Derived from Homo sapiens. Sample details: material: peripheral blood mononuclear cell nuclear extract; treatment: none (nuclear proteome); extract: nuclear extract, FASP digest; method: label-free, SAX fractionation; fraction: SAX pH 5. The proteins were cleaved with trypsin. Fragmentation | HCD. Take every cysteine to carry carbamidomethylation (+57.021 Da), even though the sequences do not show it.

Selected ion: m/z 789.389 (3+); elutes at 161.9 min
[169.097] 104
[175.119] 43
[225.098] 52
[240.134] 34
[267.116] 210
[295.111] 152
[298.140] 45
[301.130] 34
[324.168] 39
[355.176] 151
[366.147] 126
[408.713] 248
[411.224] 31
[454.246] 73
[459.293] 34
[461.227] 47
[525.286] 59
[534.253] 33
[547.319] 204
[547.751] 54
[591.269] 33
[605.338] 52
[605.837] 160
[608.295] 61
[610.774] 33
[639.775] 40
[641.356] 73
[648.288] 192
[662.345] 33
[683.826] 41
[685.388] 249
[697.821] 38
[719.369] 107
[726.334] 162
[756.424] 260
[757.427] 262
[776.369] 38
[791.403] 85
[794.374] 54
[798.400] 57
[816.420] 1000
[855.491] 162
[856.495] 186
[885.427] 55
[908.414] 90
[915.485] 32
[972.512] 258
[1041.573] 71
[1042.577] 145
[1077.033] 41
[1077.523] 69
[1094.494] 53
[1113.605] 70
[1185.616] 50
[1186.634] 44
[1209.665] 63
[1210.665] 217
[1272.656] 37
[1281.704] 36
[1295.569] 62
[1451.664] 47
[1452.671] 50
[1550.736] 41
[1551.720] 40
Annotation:
m/z 816.420: y8
m/z 972.512: y10
m/z 408.713: y8²⁺
m/z 547.319: y5
m/z 648.288: b11²⁺
m/z 726.334: b13²⁺
m/z 719.369: y7
m/z 908.414: b7
m/z 1295.569: b11
m/z 608.295: b5
m/z 798.400: y8-H2O
m/z 547.751: b8²⁺
m/z 794.374: b6
m/z 1094.494: b8
m/z 225.098: b2
m/z 1452.671: b13 13C
m/z 1185.616: y13
m/z 1451.664: b13
m/z 461.227: b4
m/z 175.119: y1
m/z 1550.736: b14
m/z 639.775: b11-NH3²⁺
m/z 324.168: b3
m/z 776.369: b6-H2O
m/z 697.821: b12²⁺
m/z 1272.656: y14
m/z 301.130: int WN
m/z 610.774: b10-H2O²⁺
m/z 662.345: y6
m/z 591.269: b9²⁺
m/z 915.485: y9
Plausible peptides:
  SHVHFWNWSGGVGVPGN[Deamidated]GTLTR, probability 0.99
Modified residues: deamidation on N17
Molecular formula: C107H152N32O30
Monoisotopic mass: 2365.1352 Da
Protein match: Echinoderm microtubule-associated protein-like 3 (EML3, Q32P44)
Location: 427-448
Protein's organism: Homo sapiens
Residues the ladder does not order: S1-H2, G18-T21